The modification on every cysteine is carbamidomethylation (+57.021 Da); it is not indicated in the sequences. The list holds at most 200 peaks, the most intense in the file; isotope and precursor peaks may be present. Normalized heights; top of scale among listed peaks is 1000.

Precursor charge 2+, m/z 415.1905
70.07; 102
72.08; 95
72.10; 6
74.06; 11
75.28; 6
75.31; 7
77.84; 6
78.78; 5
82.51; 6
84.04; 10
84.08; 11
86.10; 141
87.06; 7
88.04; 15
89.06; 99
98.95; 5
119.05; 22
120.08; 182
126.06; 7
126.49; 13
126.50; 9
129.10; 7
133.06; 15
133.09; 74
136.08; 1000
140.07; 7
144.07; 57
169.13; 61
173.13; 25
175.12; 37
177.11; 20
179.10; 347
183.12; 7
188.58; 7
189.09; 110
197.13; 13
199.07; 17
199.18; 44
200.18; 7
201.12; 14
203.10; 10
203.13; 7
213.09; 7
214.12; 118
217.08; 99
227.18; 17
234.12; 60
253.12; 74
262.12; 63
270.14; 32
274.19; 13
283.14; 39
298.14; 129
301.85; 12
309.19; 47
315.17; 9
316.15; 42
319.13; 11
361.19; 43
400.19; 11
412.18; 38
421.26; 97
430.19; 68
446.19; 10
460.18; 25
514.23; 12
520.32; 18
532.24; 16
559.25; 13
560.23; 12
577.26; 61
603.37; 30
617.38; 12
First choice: DTVNFYA
Confidence in the match: 95%
Modified residues: none
Elemental formula: C38H52N8O13
Calculated mass: 828.3654 Da
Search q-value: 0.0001
Precursor neutral mass: 828.366 Da
Residues the ladder does not order: D1-T2, Y6-A7
Assignments:
- 72.08: Imm-V
- 74.06: Imm-T
- 87.06: Imm-N
- 88.04: a1
- 120.08: Imm-F
- 136.08: Imm-Y
- 173.13: internal TV-CO
- 189.09: a2
- 199.07: b2-H2O
- 201.12: internal TV
- 214.12: internal VN
- 217.08: b2
- 234.12: internal NF-CO
- 253.12: y2
- 262.12: internal NF
- 298.14: b3-H2O
- 315.17: internal TVN
- 316.15: b3
- 361.19: internal VNF
- 400.19: y3
- 412.18: b4-H2O
- 430.19: b4
- 514.23: y4
- 559.25: b5-H2O
- 560.23: b5-NH3
- 577.26: b5

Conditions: The sample was obtained from Sordaria macrospora. Experimental condition: strain: R19027 (wild type); genotype: wild type; genome: PRJNA391581; material: mycelium; time: 7 days; medium: BMM liquid medium; method: trypsin digestion, pH 8. Enzyme used for proteolysis: trypsin.